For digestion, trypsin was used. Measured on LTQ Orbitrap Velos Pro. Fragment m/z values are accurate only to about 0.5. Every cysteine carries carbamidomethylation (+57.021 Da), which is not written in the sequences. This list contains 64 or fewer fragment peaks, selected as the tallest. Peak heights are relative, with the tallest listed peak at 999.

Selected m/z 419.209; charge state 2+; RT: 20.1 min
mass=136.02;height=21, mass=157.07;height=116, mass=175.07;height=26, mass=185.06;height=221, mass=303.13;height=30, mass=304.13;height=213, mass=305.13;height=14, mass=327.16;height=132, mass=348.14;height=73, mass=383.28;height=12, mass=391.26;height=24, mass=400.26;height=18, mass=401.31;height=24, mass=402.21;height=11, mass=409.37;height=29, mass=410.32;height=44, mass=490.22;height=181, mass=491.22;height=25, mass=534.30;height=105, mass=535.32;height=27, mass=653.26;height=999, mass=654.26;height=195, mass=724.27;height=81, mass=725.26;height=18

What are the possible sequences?
1. LAYADER, almost certain, 99%

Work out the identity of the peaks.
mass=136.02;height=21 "imm. Y", mass=157.07;height=116 "a2 or y1-H2O", mass=175.07;height=26 "y1", mass=185.06;height=221 "b2", mass=303.13;height=30 "?", mass=304.13;height=213 "y2", mass=305.13;height=14 "?", mass=327.16;height=132 "y5++", mass=348.14;height=73 "b3", mass=383.28;height=12 "?", mass=391.26;height=24 "a4", mass=400.26;height=18 "?", mass=401.31;height=24 "?", mass=402.21;height=11 "?", mass=409.37;height=29 "?", mass=410.32;height=44 "prec-H2O++", mass=490.22;height=181 "y4", mass=491.22;height=25 "y4 M+1", mass=534.30;height=105 "b5", mass=535.32;height=27 "b5 M+1", mass=653.26;height=999 "y5", mass=654.26;height=195 "y5 M+1", mass=724.27;height=81 "y6", mass=725.26;height=18 "y6 M+1"

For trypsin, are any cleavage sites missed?
Missed cleavages: none.